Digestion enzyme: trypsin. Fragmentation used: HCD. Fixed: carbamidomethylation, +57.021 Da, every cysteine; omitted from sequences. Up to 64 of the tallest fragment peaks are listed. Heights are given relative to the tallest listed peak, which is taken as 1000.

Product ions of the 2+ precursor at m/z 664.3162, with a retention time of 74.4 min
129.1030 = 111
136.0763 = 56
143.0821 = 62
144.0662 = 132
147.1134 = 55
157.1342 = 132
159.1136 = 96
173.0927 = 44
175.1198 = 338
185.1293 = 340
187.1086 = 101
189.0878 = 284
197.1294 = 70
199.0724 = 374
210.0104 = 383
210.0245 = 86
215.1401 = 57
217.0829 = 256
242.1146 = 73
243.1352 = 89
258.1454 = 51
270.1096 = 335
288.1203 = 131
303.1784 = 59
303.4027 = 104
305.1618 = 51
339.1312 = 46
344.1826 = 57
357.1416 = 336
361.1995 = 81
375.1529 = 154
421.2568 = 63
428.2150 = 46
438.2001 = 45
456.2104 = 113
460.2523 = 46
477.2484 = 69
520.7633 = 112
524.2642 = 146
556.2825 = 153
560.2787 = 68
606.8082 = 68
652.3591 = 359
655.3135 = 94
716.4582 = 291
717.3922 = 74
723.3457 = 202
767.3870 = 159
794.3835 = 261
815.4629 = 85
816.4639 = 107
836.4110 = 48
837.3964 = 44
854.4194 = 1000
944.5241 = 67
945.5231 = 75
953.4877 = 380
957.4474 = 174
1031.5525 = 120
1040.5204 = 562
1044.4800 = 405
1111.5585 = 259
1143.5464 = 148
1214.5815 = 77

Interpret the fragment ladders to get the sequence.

Charge 2+ and m/z 664.3162 put the neutral mass of the precursor at 1326.618 Da.

y ladder as read from the C-terminus, with water plus a proton (19.018) as the base:
y1 175.1198: +156.1020 = R
y2 361.1995: +186.0797 = W
y3 524.2642: +163.0647 = Y
y4 652.3591: +128.0949 = K
y5 767.3870: +115.0279 = D
y6 854.4194: +87.0324 = S
y7 953.4877: +99.0683 = V
y8 1040.5204: +87.0327 = S
y9 1111.5585: +71.0381 = A
End of the y ladder to MH+: 216.07 = possibly D + T, or E + S (order not shown)

From the N-terminus, the b series, with one proton (1.007) as its origin:
b2 217.0829: +216.0756 = possibly D + T, or E + S (order not shown)
b3 288.1203: +71.0374 = A
b4 375.1529: +87.0326 = S

These singly charged ions give only part of the sequence: {216.0756}ASVSDKYWR.

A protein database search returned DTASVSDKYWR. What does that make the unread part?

216.0756 = DT (calculated 216.075)
Whole peptide: calculated 1326.620 Da, measured 1326.618.

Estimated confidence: strong
Peaks accounted for:
136.0763	immonium Y
159.1136	int. SV-CO
173.0927	int. TA
175.1198	y1
187.1086	int. SV
189.0878	a2
199.0724	b2-H2O
217.0829	b2
258.1454	int. ASV
270.1096	b3-H2O
288.1203	b3
357.1416	b4-H2O
361.1995	y2
375.1529	b4
456.2104	b5-H2O
477.2484	y7(2+)
520.7633	y8(2+)
524.2642	y3
556.2825	y9(2+)
606.8082	y10(2+)
652.3591	y4
655.3135	parent-H2O(2+)
767.3870	y5
836.4110	y6-H2O
837.3964	y6-NH3
854.4194	y6
953.4877	y7
1040.5204	y8
1111.5585	y9